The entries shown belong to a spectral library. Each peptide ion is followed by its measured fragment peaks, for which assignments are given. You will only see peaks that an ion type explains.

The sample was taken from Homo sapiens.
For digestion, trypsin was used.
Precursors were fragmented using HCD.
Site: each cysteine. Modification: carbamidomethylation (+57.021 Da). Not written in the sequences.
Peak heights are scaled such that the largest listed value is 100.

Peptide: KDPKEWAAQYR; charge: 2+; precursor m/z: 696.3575
101.072 2 Q immonium
102.056 2 E immonium
136.076 2 Y immonium
175.119 3 y1
226.118 13 b2-18
226.155 18 int PK
244.130 17 b2
337.189 2 int PKE-18
341.181 3 b3
355.197 3 int PKE
466.245 2 y3
526.269 7 y8^2+
537.279 7 y4
574.795 100 y9^2+
608.316 11 y5
632.310 7 y10^2+
687.347 2 p-18^2+
687.851 3 p-17^2+
794.394 21 y6
923.442 31 y7
1148.584 44 y9
1263.614 3 y10
Assignment confidence: high

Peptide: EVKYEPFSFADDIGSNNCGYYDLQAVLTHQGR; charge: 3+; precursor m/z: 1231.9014
101.071 7 Q immonium
102.055 6 a1
110.072 21 H immonium
120.081 39 F immonium
136.076 48 Y immonium
158.092 6 y1-17
175.119 28 y1
201.123 41 a2
207.112 13 int FS-28
211.108 6 b2-18
217.134 18 int PF-28
227.102 8 int EP
228.171 7 int VK
229.118 11 b2
232.140 33 y2
235.107 10 int FS
239.114 6 int TH
242.149 8 int LQ
245.128 13 int PF
266.125 9 int HQ
279.098 5 int YD
286.139 7 int DIG
292.165 5 int KY
293.113 9 int YE
302.098 6 int ADD
314.150 12 int PFS-18
332.160 15 int PFS
339.203 12 b3-18
343.172 6 y3-17
352.199 7 int LTH
357.214 11 b3
360.199 39 y3
381.120 9 int CGY
390.167 7 int YEP
403.197 7 int KYE-18
421.212 13 int KYE
479.232 6 int PFSF
480.234 10 y4-17
497.258 64 y4
502.267 37 b4-18
520.277 39 b4
550.265 7 int PFSFA
581.280 7 y5-17
598.306 85 y5
631.308 21 b5-18
649.320 33 b5
665.296 14 int PFSFAD
694.367 14 y6-17
711.390 100 y6
810.458 52 y7
881.495 72 y8
962.464 5 b8-18
992.528 11 y9-17
1009.554 44 y9
1122.639 34 y10
1237.663 29 y11
1400.727 24 y12
1523.696 9 b13-18
1620.806 9 y14
Assignment confidence: high

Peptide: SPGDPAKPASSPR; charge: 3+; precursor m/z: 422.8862
127.087 1 int PG-28
131.082 2 int AS-28
141.103 6 int PA-28
155.082 7 int PG
157.097 29 a2
157.107 2 y1-18
159.077 2 int AS
169.098 10 int PA
173.057 2 int GD
175.120 11 y1
185.092 15 b2
200.140 7 int AK
213.090 2 int DP
224.104 6 b3-18
242.114 6 b3
255.145 3 y2-17
256.130 2 int PAS
270.108 25 int PGD
272.171 2 y2
284.125 2 int DPA
297.193 23 int PAK
307.666 44 y6^2+
341.146 6 int GDPA
357.139 16 b4
371.718 8 y7^2+
393.875 32 y12^3+
394.211 32 y12^3+ isotope
407.235 3 y8^2+
416.882 2 p-18^3+
438.199 6 int PGDPA
446.237 19 y4
455.758 53 y9^2+
504.765 4 y10-17^2+
513.275 7 y10^2+
517.273 23 y5
541.786 28 y11^2+
566.294 7 int PGDPAK
590.310 9 y12^2+
614.325 100 y6
742.423 4 y7
813.458 6 y8
Assignment confidence: high

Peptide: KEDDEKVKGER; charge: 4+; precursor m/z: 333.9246
112.087 2 R-17 immonium
158.092 3 y1-17
175.119 27 y1
181.095 3 y3^2+
187.071 2 int GE
217.082 4 int ED-28
227.066 6 int ED-18
228.170 5 int KV
236.629 14 y4-17^2+
240.134 33 b2-18
241.118 9 b2-17
245.077 3 int ED
245.143 17 y4^2+
258.144 4 b2
282.500 5 y7^3+
286.152 4 y2-18
294.677 23 y5^2+
304.161 10 y2
315.166 2 int KGE
320.841 2 y8^3+
329.668 7 p-17^4+
329.918 2 p-17^4+ isotope
339.202 13 int EKV-18
342.092 5 int EDD-18
343.173 3 y3-18
344.156 3 y3-17
349.719 2 y6-18^2+
350.210 8 y6-17^2+
355.162 4 b3-18
356.145 16 b3-17
357.214 2 int EKV
358.724 17 y6^2+
359.184 2 y9^3+
360.104 3 int EDD
361.183 100 y3
373.171 7 b3
414.240 20 y7-18^2+
423.246 8 y7^2+
470.188 4 b4-18
471.172 30 b4-17
471.753 2 y8-18^2+
472.252 6 y4-17
480.759 14 y8^2+
488.198 13 b4
489.278 51 y4
529.267 2 y9-18^2+
538.272 6 y9^2+
571.321 2 y5-17
588.346 21 y5
600.212 4 b5-17
716.442 3 y6
728.310 2 b6-17
Assignment confidence: high